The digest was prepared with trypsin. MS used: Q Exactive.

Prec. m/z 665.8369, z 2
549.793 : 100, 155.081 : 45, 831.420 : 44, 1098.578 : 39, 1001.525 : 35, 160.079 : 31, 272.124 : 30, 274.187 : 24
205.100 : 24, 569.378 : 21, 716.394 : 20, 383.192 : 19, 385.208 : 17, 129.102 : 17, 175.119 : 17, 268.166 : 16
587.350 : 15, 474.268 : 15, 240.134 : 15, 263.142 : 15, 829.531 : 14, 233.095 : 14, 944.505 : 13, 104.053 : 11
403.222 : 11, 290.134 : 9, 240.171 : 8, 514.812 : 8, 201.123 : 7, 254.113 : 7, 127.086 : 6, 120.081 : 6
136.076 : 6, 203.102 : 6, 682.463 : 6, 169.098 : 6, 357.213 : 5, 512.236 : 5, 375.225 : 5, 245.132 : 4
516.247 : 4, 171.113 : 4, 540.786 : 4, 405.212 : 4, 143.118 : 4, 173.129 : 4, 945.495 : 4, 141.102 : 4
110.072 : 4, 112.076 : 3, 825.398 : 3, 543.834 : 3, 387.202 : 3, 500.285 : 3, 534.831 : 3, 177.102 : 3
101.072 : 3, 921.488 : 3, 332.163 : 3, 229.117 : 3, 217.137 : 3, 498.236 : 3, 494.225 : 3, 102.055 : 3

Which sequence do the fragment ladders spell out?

The precursor at m/z 665.8369, charge 2+, has a neutral mass of 1329.659 Da.

Reading the y ions from the C-terminus, with water plus a proton (19.018) as the start:
y1 175.119: +156.101 = R
y2 274.187: +99.068 = V
y4 474.268: +200.081 = a gap that could be A + E
y5 587.350: +113.082 = L/I
y6 716.394: +129.044 = E
y7 831.420: +115.026 = D
y8 944.505: +113.085 = L/I
y9 1001.525: +57.020 = G
y10 1098.578: +97.053 = P
The last y ion falls 232.09 short of MH+, which corresponds to a gap that could be M + T

From these steps alone: {232.09}PGLDEL{200.081}VR. L stands for leucine or isoleucine, which have the same mass.

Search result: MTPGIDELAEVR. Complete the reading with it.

MT weighs 232.088, for the gap of 232.09.
AE weighs 200.080, for the gap of 200.081.
Whole peptide: calculated 1329.660 Da, measured 1329.659.

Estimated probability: 0.99
What each peak is: 175.119 [y1], 274.187 [y2], 474.268 [y4], 587.350 [y5], 716.394 [y6], 831.420 [y7], 944.505 [y8], 1001.525 [y9], 1098.578 [y10], 549.793 [y10(2+)], 233.095 [b2], 540.786 [y10-H2O(2+)], 205.100 [a2], 127.086 [int. PG-CO], 143.118 [int. GI-CO], 155.081 [int. PG], 171.113 [int. GI], 201.123 [int. ID-CO], 229.117 [int. ID], 268.166 [int. PGI], 383.192 [int. PGID], 512.236 [int. PGIDE], 102.055 [E immonium], 104.053 [M immonium]